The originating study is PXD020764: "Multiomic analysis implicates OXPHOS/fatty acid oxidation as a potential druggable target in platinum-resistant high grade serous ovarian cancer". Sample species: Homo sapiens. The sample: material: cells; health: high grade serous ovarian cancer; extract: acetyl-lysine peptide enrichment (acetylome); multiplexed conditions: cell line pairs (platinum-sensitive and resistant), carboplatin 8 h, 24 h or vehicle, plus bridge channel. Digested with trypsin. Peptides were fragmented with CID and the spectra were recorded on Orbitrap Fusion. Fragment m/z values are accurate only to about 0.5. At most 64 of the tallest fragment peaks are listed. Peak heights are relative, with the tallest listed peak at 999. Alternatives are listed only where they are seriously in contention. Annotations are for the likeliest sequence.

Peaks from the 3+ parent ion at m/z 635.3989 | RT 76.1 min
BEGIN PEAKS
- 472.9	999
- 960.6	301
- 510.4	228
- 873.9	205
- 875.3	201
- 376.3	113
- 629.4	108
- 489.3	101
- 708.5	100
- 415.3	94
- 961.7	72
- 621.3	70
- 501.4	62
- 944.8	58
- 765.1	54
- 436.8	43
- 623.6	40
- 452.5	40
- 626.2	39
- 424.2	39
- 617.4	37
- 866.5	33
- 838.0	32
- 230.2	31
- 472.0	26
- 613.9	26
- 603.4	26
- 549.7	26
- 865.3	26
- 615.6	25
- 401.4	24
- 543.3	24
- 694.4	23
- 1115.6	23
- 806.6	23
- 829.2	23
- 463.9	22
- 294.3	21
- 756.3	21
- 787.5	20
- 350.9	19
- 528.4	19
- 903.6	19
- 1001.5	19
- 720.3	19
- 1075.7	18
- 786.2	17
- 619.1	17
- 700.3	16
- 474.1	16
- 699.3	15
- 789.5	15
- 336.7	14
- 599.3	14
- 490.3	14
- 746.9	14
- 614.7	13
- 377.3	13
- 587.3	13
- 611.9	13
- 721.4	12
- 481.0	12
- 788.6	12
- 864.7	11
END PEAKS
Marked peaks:
- y1, 376.3
- y2, 489.3
- y4, 806.6
- y5++, 452.5
- y6, 960.6
- b1++, 294.3
- b3++, 415.3
- b5++, 501.4
- b6++, 549.7
- b8++, 708.5
- b9++, 765.1
- b9+++, 510.4
- b4++ or b8+++, 472.9
- prec-H2O+++, 629.4
- y1 M+1, 377.3
- y2 M+1, 490.3
- y6 M+1, 961.7
Peptide call: [+229.1629]-K[+229.1629]LEDGPK[+42.0106]FLK[+229.1629]
Confidence in the match: almost certain
Chemical formula: C81[13C]12H153N16[15N]3O22 | Theoretical neutral mass: 1903.1751 Da | Precursor mass error: -0.1 ppm | Matched intensity: 62% | Backbone bonds with an ion: 7 of 9 | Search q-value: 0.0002 | Measured neutral mass: 1903.175 Da | Residues the ladder does not order: L2-E3, K7-F8